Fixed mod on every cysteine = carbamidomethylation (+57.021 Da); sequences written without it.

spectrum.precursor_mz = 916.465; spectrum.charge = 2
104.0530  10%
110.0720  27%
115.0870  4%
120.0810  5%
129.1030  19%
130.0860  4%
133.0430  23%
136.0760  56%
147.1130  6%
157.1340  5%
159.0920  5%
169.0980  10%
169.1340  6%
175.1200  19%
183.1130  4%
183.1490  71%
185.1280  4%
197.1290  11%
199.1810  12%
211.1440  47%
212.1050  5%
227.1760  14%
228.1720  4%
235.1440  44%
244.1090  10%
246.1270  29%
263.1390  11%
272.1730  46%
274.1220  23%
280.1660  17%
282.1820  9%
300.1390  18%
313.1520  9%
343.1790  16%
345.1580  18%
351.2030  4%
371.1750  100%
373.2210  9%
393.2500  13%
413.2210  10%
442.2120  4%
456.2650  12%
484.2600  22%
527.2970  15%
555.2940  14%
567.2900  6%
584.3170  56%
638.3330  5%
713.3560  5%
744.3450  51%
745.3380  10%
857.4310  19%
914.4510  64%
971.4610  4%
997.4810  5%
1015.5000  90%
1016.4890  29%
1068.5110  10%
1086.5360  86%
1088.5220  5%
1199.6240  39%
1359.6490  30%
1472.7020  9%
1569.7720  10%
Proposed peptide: YVPLCLATGICPNTPR [0.99]
Chemical formula: C80H130N22O23S2 | Calculated mass: 1830.9121 Da | Protein match: Glycosyltransferase 2-like domain-containing protein (NCU08226, Q7S3L7) | Taxon: Neurospora crassa | Order not shown by the fragments: Y1-V2, P3-L4, P12-N13
Annotated peaks:
internal PLC	371.1750
y9+	1015.5000
y10+	1086.5360
internal PL-CO	183.1490
y8+	914.4510
y5+	584.3170
immonium Y	136.0760
y6+	744.3450
internal PL	211.1440
y2+	272.1730
a2+	235.1440
y11+	1199.6240
y12+	1359.6490
internal LC-CO	246.1270
internal LC	274.1220
immonium C(cam)	133.0430
internal PLCL	484.2600
y1+	175.1200
y7+	857.4310
internal CLA	345.1580
internal PLCLA	555.2940
internal VP	197.1290
b2+	263.1390
y14+	1569.7720
y10-H2O+	1068.5110
internal PNT	313.1520
y3+	373.2210
y5-NH3+	567.2900
internal VP-CO	169.1340
internal LA-CO	157.1340
internal PN	212.1050
y9-H2O+	997.4810
internal LA	185.1280

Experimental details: This one is from Neurospora crassa. Sample conditions: strain: FGSC 2489; genotype: wild type; medium: Vogel's salts, pre-grown on 2% sucrose; treatment: D-galacturonic acid + L-rhamnose; dose: 1 mM each; time: 2 minute. Digested with trypsin. Source instrument: Q Exactive.